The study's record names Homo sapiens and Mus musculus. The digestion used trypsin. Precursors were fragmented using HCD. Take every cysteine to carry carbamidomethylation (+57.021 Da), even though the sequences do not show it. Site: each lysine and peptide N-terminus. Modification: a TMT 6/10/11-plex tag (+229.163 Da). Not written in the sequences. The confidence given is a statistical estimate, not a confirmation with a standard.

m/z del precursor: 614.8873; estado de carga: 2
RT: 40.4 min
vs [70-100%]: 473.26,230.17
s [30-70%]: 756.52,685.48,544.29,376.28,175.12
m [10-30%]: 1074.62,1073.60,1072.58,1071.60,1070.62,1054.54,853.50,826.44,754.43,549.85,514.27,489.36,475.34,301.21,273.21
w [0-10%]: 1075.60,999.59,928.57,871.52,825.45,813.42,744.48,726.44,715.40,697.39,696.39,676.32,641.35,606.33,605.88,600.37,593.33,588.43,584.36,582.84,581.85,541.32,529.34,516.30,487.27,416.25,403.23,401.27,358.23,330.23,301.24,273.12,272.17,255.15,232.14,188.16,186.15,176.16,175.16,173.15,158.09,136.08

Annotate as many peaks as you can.
y1+ +K at 376.28, y2+ +V at 475.34, y3+ +L at 588.43, y4+ +P at 685.48, y5+ +A at 756.52, y7+ +GD at 928.57, b1+ +A at 301.21, b2+ +G at 358.23, b3+ +D at 473.26, b4+ +A at 544.29, b5+ +P at 641.35, b6+ +L at 754.43, b7+ +V at 853.50, a1+ at 273.21, a2+ at 330.23, a4+ at 516.30, a6+ at 726.44, parent-H2O++ at 605.88, intact tag at 230.17

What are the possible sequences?
* AGDAPLVK - 99%